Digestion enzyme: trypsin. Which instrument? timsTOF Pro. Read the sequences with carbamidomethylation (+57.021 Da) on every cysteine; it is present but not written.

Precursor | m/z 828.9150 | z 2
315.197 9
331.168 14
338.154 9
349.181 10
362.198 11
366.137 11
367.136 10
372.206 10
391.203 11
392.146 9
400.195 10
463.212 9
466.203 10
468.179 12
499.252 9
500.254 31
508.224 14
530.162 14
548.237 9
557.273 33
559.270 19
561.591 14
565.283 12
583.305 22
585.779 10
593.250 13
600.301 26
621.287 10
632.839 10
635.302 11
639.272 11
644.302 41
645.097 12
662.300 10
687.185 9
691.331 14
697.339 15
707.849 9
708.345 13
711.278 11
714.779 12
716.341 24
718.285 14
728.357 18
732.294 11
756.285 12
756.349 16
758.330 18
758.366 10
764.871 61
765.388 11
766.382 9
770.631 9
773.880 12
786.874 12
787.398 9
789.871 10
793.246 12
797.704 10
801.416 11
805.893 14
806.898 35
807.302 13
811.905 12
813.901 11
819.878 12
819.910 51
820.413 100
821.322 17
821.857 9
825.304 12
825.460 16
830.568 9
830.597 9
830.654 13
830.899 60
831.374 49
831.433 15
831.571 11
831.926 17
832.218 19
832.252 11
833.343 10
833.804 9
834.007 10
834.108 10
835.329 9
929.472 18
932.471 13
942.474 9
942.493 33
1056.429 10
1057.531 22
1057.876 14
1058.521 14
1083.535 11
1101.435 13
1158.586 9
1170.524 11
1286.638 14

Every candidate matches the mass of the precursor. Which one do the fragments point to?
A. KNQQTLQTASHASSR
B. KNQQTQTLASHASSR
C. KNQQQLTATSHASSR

B, i.e. KNQQTQTLASHASSR. Matches (b and y ions) = 10 for A, 12 for B and 7 for C.

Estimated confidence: confident, 99%
Identified fragments: 349.181 (y3), 557.273 (y5), 644.302 (y6), 929.472 (y9), 1057.531 (y10), 1158.586 (y11), 1286.638 (y12), 707.849 (y13++), 764.871 (y14++), 499.252 (b4), 600.301 (b5), 728.357 (b6), 942.493 (b8), 331.168 (y3-H2O), 697.339 (y7-H2O), 635.302 (y12-NH3++), 756.349 (y14-NH3++), 1083.535 (b10-NH3), 819.910 (precursor-H2O++), 820.413 (precursor-NH3++), 708.345 (y13++ iso1)